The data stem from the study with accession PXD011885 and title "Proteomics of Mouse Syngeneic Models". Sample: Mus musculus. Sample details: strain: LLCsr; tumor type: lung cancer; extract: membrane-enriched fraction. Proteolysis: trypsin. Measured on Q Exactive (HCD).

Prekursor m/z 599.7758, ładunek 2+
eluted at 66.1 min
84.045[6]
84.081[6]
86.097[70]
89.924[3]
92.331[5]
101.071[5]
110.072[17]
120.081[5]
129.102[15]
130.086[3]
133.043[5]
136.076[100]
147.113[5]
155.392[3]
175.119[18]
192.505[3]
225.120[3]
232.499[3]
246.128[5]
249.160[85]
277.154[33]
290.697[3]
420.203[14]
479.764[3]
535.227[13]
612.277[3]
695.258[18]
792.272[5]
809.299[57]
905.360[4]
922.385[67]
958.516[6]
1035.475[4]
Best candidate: YLLNC(cam)DNMR
Chance of being right: 90%
Alternative assignments: none found
Elemental formula: C49H79N15O16S2
Precursor mass error: +8.3 ppm
Backbone bonds with an ion: 7 of 8
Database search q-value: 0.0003
Source protein: Presequence protease, mitochondrial (Pitrm1, Q8K411)
Residues: 771-779
Neutral mass: 1197.537 Da
Peak identities:
| m/z | ion |
|---|---|
| 86.097 | L/I immonium |
| 133.043 | C(cam) immonium |
| 136.076 | Y immonium |
| 175.119 | y1 |
| 249.160 | a2 |
| 277.154 | b2 |
| 420.203 | y3 |
| 535.227 | y4 |
| 695.258 | y5 |
| 792.272 | y6-NH3 |
| 809.299 | y6 |
| 905.360 | y7-NH3 |
| 922.385 | y7 |
| 1035.475 | y8 |